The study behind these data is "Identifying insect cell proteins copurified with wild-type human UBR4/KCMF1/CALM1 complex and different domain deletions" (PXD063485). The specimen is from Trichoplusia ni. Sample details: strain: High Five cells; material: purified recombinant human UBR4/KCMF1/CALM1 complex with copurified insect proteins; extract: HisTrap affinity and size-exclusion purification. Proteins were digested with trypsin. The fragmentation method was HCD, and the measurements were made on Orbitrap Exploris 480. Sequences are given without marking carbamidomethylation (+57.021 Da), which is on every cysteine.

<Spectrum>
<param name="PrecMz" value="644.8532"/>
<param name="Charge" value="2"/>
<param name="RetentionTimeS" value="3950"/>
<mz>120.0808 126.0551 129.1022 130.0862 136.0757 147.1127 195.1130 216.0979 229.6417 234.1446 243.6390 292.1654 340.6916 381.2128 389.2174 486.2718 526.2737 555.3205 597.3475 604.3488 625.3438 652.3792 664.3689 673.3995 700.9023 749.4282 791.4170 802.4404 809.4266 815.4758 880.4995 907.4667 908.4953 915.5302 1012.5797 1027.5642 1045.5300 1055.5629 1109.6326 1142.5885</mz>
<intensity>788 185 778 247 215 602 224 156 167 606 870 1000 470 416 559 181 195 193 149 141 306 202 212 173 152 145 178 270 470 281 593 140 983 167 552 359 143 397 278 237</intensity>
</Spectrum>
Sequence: (+42.01)-VNNRVPSVFSK
How sure: 0.99
Modifications: acetylation on the N-terminus
Chemical formula: C57H93N17O17
Calculated mass: 1287.6935 Da
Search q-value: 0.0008
Order not shown by the fragments: V1-R4, P6-S7
Fragment ions: y1 147.1127; y2 234.1446; y3 381.2128; y6 664.3689; b4 526.2737; b5 625.3438; b7 809.4266; b8 908.4953; b9 1055.5629; b10 1142.5885; y1-H2O 129.1022; y1-NH3 130.0862; b7-H2O 791.4170; a5 597.3475; a8 880.4995; a9 1027.5642; Imm-F 120.0808